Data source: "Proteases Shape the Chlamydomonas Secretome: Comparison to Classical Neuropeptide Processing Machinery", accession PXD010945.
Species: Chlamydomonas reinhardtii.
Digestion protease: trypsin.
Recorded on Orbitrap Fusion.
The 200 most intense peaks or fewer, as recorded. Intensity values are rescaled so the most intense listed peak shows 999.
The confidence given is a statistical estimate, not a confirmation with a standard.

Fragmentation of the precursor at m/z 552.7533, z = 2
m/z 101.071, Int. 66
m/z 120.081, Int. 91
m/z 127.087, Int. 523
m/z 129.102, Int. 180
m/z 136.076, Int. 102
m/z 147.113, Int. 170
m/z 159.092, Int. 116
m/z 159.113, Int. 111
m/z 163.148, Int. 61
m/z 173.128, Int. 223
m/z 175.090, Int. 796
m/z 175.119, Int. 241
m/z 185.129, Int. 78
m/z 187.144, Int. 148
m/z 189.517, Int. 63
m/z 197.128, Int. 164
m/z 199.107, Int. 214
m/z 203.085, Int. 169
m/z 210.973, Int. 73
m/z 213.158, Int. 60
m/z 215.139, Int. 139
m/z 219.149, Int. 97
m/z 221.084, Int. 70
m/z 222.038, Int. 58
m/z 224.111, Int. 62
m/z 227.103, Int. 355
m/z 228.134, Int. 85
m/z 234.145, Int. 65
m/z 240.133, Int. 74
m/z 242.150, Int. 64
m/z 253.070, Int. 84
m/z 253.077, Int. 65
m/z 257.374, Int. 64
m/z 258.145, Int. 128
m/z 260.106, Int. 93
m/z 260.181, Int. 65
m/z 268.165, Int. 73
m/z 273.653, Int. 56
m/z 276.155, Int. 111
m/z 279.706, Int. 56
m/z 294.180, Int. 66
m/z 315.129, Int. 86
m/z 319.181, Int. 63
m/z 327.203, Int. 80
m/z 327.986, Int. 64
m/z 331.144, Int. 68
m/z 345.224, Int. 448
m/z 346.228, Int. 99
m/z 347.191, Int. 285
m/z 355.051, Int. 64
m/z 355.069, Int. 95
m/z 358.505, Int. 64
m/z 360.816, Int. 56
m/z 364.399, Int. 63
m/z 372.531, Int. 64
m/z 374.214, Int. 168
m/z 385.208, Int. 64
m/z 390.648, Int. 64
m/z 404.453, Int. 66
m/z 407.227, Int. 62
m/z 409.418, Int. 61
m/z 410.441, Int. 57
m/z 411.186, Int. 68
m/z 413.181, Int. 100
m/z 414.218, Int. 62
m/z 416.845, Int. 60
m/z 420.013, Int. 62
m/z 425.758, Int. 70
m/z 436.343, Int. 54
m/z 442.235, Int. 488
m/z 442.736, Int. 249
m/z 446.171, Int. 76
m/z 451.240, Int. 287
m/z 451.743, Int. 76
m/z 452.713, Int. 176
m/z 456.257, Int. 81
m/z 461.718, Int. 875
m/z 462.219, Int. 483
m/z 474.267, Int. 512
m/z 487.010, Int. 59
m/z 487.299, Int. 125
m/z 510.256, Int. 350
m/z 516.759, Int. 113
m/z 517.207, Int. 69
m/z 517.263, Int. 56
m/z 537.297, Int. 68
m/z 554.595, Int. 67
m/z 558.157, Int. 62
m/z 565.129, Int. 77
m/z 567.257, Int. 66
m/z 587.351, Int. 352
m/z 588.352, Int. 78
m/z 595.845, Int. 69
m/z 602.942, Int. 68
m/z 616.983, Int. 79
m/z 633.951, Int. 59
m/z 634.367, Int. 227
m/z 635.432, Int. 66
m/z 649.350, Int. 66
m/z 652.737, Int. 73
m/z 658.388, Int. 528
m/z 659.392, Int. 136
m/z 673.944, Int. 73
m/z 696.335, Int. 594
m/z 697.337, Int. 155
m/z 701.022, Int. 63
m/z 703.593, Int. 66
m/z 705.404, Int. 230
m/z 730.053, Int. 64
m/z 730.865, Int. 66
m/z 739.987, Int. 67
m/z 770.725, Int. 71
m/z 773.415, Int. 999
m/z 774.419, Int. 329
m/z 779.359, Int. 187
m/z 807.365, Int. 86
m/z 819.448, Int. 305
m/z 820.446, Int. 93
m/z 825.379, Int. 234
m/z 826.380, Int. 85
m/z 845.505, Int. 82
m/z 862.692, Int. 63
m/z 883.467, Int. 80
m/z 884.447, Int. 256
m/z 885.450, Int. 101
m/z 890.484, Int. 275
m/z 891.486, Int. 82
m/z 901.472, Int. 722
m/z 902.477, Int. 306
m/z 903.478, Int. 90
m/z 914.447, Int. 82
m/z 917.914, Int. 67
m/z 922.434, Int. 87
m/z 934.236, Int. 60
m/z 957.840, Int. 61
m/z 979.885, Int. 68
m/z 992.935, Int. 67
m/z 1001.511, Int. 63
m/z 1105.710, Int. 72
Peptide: (pyro)-QAPEWYAEK
Conf.: 99%
Chemical formula: C52H69N11O16
Theoretical neutral mass: 1103.4924 Da
Bonds covered: 7 of 8
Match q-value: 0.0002
Taxon: Chlamydomonas reinhardtii
Peak identities: 101.071 Imm-Q; 129.102 y1-H2O; 136.076 Imm-Y; 147.113 y1; 159.092 Imm-W; 258.145 y2-H2O; 276.155 y2; 347.191 y3; 452.713 y7-H2O^2+; 461.718 y7^2+; 462.219 y7^2+ 13C; 510.256 y4; 696.335 y5; 697.337 y5 13C; 807.365 y6-H2O; 825.379 y6; 826.380 y6 13C; 922.434 y7
Likely also present: AMQDALEGLR, 2+, precursor 552.28. Ions: 175.119 y1; 203.085 b2; 331.144 b3; 345.224 y3; 446.171 b4; 474.267 y4; 517.207 b5; 587.351 y5; 658.388 y6; 773.415 y7; 901.472 y8